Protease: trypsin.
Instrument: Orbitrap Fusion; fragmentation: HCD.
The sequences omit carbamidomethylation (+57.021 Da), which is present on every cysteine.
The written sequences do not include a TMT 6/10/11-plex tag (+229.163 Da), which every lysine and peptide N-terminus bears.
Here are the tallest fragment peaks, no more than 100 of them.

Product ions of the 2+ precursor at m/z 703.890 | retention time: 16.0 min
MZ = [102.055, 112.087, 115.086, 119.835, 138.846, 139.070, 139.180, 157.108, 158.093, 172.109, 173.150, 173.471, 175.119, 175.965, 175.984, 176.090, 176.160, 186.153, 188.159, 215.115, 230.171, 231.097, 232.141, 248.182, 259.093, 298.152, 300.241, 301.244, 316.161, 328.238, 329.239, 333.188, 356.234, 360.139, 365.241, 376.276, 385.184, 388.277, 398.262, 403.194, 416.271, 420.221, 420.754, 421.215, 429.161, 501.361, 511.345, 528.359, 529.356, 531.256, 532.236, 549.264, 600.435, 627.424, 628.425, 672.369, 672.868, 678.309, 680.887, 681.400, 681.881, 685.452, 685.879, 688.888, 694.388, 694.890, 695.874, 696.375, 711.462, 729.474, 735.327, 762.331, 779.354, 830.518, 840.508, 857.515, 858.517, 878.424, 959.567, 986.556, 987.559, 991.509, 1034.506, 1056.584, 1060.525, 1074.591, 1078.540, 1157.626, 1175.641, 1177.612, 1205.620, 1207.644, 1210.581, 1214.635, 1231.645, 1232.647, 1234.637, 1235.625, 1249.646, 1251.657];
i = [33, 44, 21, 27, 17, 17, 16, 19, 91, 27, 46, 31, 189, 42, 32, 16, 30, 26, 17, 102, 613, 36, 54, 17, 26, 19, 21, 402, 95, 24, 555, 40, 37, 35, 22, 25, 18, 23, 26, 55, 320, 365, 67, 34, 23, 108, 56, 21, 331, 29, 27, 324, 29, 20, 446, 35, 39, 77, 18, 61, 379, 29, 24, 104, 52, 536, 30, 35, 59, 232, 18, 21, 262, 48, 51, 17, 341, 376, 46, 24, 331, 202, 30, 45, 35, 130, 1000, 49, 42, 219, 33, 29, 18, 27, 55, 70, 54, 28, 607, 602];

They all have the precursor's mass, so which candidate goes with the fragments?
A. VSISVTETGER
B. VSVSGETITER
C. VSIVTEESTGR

It's C: VSIVTEESTGR. Ion matches (b and y): 8 for A, 6 for B and 19 for C.

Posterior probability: 0.99
Explained peaks:
imm E: 102.06
imm R-NH3: 112.09
y1-H2O+: 157.11
y1-NH3+: 158.09
y1+: 175.12
y2-NH3+: 215.12
tag ion: 230.17
int. TE: 231.10
y2+: 232.14
int. EE: 259.09
a1+: 301.24
y3-NH3+: 316.16
b1+: 329.24
y3+: 333.19
int. TEE: 360.14
a2+: 388.28
b2-H2O+: 398.26
y4-NH3+: 403.19
b2+: 416.27
y4+: 420.22
a3+: 501.36
b3-H2O+: 511.35
b3+: 529.36
y5-H2O+: 531.26
y5-NH3+: 532.24
y5+: 549.26
b4+: 628.43
y6+: 678.31
precursor-H2O++: 694.89
b5-H2O+: 711.46
b5+: 729.47
y7-NH3+: 762.33
y7+: 779.35
a6+: 830.52
b6-H2O+: 840.51
b6+: 858.52
y8+: 878.42
a7+: 959.57
b7+: 987.56
y9+: 991.51
b8-H2O+: 1056.58
y10-H2O+: 1060.53
b8+: 1074.59
y10+: 1078.54
b9-H2O+: 1157.63
b9+: 1175.64